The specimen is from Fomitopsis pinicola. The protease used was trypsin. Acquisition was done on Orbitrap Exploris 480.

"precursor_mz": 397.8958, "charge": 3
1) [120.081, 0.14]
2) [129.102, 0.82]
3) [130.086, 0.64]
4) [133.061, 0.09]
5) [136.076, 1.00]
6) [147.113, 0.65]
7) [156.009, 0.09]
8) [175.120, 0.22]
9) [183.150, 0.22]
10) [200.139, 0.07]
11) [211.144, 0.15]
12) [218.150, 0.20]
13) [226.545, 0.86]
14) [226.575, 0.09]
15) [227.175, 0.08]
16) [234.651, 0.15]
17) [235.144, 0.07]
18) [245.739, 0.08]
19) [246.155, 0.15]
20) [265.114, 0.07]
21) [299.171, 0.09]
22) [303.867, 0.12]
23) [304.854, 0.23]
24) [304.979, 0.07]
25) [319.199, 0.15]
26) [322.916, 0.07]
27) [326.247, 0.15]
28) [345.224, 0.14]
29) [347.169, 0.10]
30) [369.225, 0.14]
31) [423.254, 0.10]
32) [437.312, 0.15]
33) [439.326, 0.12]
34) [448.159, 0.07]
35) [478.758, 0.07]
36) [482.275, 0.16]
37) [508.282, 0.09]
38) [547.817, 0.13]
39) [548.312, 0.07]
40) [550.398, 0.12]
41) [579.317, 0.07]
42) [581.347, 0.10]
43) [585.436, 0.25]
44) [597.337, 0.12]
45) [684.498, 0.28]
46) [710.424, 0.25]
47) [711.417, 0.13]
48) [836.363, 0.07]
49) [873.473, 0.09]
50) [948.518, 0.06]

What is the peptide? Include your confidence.
PERITLYTAK 0.99

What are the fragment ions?
- 147.113: y1
- 218.150: y2
- 319.199: y3
- 547.817: y9++
- 597.337: b5
- 299.171: b5++
- 710.424: b6
- 873.473: b7
- 129.102: y1-H2O
- 130.086: y1-NH3
- 200.139: y2-H2O
- 478.758: b8-H2O++
- 136.076: immonium Y

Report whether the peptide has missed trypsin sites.
n = 1; after R3.

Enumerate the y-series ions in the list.
y1, y2, y3 and y9.

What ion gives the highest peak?
m/z 136.076 is immonium Y: the immonium ion of tyrosine.

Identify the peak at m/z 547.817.
The ion y9++ gives the peak at m/z 547.817; it corresponds to the last 9 residues (ERITLYTAK), charge 2+.